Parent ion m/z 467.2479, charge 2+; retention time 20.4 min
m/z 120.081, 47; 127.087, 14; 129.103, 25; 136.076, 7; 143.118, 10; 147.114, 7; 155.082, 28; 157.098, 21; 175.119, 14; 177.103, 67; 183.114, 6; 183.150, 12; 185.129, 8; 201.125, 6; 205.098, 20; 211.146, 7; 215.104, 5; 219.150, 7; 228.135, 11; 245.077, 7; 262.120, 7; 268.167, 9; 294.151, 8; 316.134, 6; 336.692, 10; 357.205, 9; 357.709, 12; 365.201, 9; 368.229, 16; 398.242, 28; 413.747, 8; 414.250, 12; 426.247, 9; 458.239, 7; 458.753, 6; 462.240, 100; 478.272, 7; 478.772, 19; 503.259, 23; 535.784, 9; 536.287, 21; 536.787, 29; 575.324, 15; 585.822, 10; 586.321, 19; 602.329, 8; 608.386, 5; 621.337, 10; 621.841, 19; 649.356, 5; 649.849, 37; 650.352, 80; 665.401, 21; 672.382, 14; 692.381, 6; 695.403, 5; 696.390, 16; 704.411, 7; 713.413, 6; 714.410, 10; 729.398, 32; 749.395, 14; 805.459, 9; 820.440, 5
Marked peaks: 147.114 -> y1 +K; 294.151 -> y2 +M[Oxidation]; 462.240 -> y4 +PA; 575.324 -> y5 +L; 672.382 -> y6 +P; 336.692 -> y6++; 729.398 -> y7 +G; 365.201 -> y7++; 205.098 -> b2 +GF; 262.120 -> b3 +G; 129.103 -> y1-H2O; 398.242 -> y4-CH4SO; 665.401 -> y7-CH4SO; 177.103 -> a2; 458.239 -> precursor-H2O++; 268.167 -> GPL internal; 316.134 -> PAM[Oxidation] internal; 120.081 -> imm(F)
First choice: GFGPLPAM[Oxidation]K, very high
Elemental formula: C43H68N10O11S
Monoisotopic mass: 932.4790 Da
Precursor mass error: +2.4 ppm
Intensity explained: 41%
Backbone bonds with an ion: 6 of 8
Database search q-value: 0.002
Neutral mass: 932.481 Da
Order not fixed by the main ion series: G1-F2, P6-A7

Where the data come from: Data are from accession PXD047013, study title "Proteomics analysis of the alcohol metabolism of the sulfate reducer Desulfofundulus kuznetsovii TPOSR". Derived from Desulfofundulus sp. TPOSR. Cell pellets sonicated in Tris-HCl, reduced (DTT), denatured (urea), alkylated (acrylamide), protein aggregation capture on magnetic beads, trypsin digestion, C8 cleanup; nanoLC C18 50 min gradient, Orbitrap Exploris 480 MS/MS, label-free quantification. The sample: strain: TPOSR (DSM 110707); genome: GCF_011393055.1; material: cells; treatment: lactate (20 mM) as electron donor; time: mid-exponential phase. The enzyme used for digestion was trypsin. The spectra come from Orbitrap Exploris 480, and fragmentation was by HCD.